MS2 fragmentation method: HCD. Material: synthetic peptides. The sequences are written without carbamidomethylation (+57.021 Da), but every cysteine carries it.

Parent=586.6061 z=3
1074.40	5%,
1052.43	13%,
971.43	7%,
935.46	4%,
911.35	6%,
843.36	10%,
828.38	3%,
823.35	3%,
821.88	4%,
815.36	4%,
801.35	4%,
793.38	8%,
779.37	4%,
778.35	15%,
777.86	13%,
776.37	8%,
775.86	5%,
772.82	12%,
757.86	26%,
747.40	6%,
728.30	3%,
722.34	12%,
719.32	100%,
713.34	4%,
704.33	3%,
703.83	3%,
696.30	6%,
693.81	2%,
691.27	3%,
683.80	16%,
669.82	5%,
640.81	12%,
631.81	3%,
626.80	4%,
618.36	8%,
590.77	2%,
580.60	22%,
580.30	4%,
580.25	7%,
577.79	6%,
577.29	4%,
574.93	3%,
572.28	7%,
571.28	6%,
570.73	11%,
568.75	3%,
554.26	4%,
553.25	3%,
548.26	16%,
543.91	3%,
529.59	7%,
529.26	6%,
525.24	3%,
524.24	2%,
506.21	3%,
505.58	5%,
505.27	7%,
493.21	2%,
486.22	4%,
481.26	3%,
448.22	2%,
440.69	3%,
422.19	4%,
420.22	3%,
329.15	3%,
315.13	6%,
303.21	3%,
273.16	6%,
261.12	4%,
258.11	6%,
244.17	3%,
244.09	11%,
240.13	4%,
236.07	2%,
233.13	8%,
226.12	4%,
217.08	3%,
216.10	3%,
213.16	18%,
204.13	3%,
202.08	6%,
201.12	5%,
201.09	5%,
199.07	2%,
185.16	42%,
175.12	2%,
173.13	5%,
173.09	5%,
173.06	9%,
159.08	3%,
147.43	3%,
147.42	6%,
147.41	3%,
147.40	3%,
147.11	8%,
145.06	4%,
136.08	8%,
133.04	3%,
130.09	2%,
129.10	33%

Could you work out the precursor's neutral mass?
1756.796 Da, i.e. (m/z − 1.00728) × 3.

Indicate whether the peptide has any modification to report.
No, nothing to report.

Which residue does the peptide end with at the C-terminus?
Residue: lysine (K).

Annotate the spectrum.
- y1, 147.11
- y2, 303.21
- y4, 505.27
- y5, 618.36
- y6, 747.40
- y8, 935.46
- y10^2+, 572.28
- y11^2+, 640.81
- y12^2+, 722.34
- y13^2+, 757.86
- y13^3+, 505.58
- y14^2+, 793.38
- y14^3+, 529.26
- y15^3+, 548.26
- b2, 173.06
- b3, 244.09
- b4, 315.13
- b8, 823.35
- b9^2+, 440.69
- b10^2+, 506.21
- b11^2+, 570.73
- b14^2+, 728.30
- y1-18, 129.10
- y1-17, 130.09
- y11-18^2+, 631.81
- y12-18^2+, 713.34
- a2, 145.06
- a3, 216.10
- precursor-18^3+, 580.60
- immonium Y, 136.08
- y14^3+ isotope, 529.59

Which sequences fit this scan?
1. DGAAYHHAGMELSDRK [high]